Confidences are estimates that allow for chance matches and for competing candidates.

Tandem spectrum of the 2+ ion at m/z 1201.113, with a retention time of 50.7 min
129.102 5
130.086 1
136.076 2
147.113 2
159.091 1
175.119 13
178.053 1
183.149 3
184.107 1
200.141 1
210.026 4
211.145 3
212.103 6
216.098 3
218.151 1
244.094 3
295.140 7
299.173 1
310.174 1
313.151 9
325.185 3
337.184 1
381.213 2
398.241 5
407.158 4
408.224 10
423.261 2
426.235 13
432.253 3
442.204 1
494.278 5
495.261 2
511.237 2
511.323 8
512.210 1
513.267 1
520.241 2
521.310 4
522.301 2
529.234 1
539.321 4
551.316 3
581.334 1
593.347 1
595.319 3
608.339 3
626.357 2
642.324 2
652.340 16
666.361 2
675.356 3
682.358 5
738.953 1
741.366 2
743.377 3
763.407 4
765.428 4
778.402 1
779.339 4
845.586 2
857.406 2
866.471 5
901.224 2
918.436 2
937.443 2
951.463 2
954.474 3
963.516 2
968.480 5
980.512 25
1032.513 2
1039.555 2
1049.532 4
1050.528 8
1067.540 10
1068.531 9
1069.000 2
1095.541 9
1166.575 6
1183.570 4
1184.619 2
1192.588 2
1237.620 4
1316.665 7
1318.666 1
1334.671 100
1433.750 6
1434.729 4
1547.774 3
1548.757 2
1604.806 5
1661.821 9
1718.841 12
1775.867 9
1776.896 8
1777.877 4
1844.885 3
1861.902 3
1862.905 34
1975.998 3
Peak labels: 175.119 -> y1 +R | 494.278 -> y3 +K[+27.9949]Y | 595.319 -> y4 +T | 652.340 -> y5 +G | 765.428 -> y6 +L | 866.471 -> y7 +T | 980.512 -> y8 +N | 1095.541 -> y9 +D | 1166.575 -> y10 +A | 1237.620 -> y11 +A | 1334.671 -> y12 +P | 1433.750 -> y13 +V | 1547.774 -> y14 +N | 1604.806 -> y15 +G | 1661.821 -> y16 +G | 1718.841 -> y17 +G | 1775.867 -> y18 +G | 1862.905 -> y19 +S | 1975.998 -> y20 +L | 211.145 -> b2 +LP | 325.185 -> b3 +N | 426.235 -> b4 +T | 539.321 -> b5 +L | 626.357 -> b6 +S | 968.480 -> b11 | 1067.540 -> b12 +V | 1032.513 -> b22++ | 1316.665 -> y12-H2O | 1844.885 -> y19-H2O | 408.224 -> b4-H2O | 521.310 -> b5-H2O | 522.301 -> b5-NH3 | 608.339 -> b6-H2O | 951.463 -> b11-NH3 | 1049.532 -> b12-H2O | 1050.528 -> b12-NH3 | 183.149 -> a2 | 398.241 -> a4 | 511.323 -> a5 | 1039.555 -> a12 | 1192.588 -> p-NH3++ | 184.107 -> int PN-CO | 212.103 -> int PN | 216.098 -> int NT | 295.140 -> int PNT-H2O | 313.151 -> int PNT | 513.267 -> int PNTLS | 136.076 -> Imm-Y
First choice: LPNTLSGGGGNVPAADNTLGTK[+27.9949]YR [probable, 90%]
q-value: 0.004
Protein match: IPTL-CTERM protein sorting domain-containing protein (MELA_00855, A0A564ZIL9)
Protein positions: 150-173
Protein's organism: Candidatus Methylomirabilis
Residues the ladder does not order: L1-P2

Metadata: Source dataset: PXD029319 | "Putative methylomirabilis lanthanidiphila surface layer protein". Organism: Candidatus Methylomirabilis lanthanidiphila. The study asks what gives Methylomirabilis lanthanidiphila its polygonal cell shape and identifies its surface layer (S-layer) protein. S-layer patches were enriched from an anaerobic methane-oxidizing bioreactor enrichment culture by SDS boiling and ultracentrifugation, then digested in solution and analysed by shotgun proteomics, including a check for glycosylation. Sample details: material: enriched S-layer patches from bioreactor enrichment culture; medium: nitrite mineral medium with methane; extract: S-layer enrichment (SDS boiling, ultracentrifugation). The sample was digested using trypsin. MS/MS acquired on Q Exactive.